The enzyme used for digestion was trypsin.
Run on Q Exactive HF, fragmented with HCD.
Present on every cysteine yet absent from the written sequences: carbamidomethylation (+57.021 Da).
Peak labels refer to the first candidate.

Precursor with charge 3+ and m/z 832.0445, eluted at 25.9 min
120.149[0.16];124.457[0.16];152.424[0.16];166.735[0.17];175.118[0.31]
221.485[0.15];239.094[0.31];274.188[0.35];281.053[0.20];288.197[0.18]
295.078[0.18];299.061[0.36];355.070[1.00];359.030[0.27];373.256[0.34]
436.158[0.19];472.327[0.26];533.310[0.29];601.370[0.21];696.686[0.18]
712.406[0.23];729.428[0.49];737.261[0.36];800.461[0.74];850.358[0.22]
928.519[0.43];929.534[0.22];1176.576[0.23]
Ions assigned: y1+ at 175.118 | y2+ at 274.188 | b2+ at 295.078 | y3+ at 373.256 | y4+ at 472.327 | y5+ at 601.370 | y6-NH3+ at 712.406 | y6+ at 729.428 | b6+ at 737.261 | y7+ at 800.461 | b7+ at 850.358 | y8+ at 928.519
Leading candidate: M[+15.9949]M[+15.9949]QGQEITEEDNQQAQEVVVR (confidence 99%)
Modified residues: oxidation on M1 and oxidation on M2; Molecular formula: C99H164N30O41S2; Calculated mass: 2493.1112 Da; Precursor mass error: +0.2 ppm; Residues whose order the peaks leave open: Q3-E6, T8-Q13